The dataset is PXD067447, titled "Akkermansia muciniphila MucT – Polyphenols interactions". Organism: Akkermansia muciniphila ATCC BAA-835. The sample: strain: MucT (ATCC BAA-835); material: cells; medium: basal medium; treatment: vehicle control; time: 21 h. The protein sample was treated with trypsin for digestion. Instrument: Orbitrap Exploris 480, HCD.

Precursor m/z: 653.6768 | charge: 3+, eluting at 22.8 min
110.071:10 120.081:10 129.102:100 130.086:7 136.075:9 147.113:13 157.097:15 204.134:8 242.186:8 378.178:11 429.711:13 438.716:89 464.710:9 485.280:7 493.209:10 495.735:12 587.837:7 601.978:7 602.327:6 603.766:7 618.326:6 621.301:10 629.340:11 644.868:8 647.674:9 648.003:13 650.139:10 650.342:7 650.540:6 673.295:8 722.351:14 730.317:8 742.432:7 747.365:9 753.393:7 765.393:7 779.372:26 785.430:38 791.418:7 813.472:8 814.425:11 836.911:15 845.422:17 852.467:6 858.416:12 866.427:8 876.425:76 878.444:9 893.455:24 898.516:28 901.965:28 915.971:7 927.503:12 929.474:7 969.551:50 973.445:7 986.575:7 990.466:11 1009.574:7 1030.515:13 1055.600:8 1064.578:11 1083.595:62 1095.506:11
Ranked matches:
  GVLFRPDIANPGTKDCAGK (99%)
Formula: C85H139N25O26S
Precursor mass error: +2.1 ppm
Intensity explained: 75%
Bond coverage: 13 of 18
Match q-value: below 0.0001
Interpreted peaks:
110.071 10 unassigned
120.081 10 imm(F)
129.102 100 a2
130.086 7 y1-NH3
136.075 9 unassigned
147.113 13 y1
157.097 15 b2
204.134 8 y2
242.186 8 a3
378.178 11 y4
429.711 13 y9-H2O++
438.716 89 y9++
464.710 9 unassigned
485.280 7 b9++
493.209 10 y5
495.735 12 y10++
587.837 7 unassigned
601.978 7 unassigned
602.327 6 unassigned
603.766 7 unassigned
618.326 6 unassigned
621.301 10 y6
629.340 11 unassigned
644.868 8 unassigned
647.674 9 prec-H2O+++
648.003 13 prec-NH3+++
650.139 10 unassigned
650.342 7 unassigned
650.540 6 unassigned
673.295 8 unassigned
722.351 14 y7
730.317 8 unassigned
742.432 7 unassigned
747.365 9 unassigned
753.393 7 unassigned
765.393 7 unassigned
779.372 26 y8
785.430 38 b7
791.418 7 b15++
813.472 8 unassigned
814.425 11 unassigned
836.911 15 y16-NH3++
845.422 17 y16++
852.467 6 unassigned
858.416 12 y9-H2O
866.427 8 unassigned
876.425 76 y9
878.444 9 b17++
893.455 24 y17-NH3++
898.516 28 b8
901.965 28 y17++
915.971 7 unassigned
927.503 12 unassigned
929.474 7 unassigned
969.551 50 b9
973.445 7 y10-NH3
986.575 7 unassigned
990.466 11 y10
1009.574 7 unassigned
1030.515 13 unassigned
1055.600 8 a10
1064.578 11 unassigned
1083.595 62 b10
1095.506 11 unassigned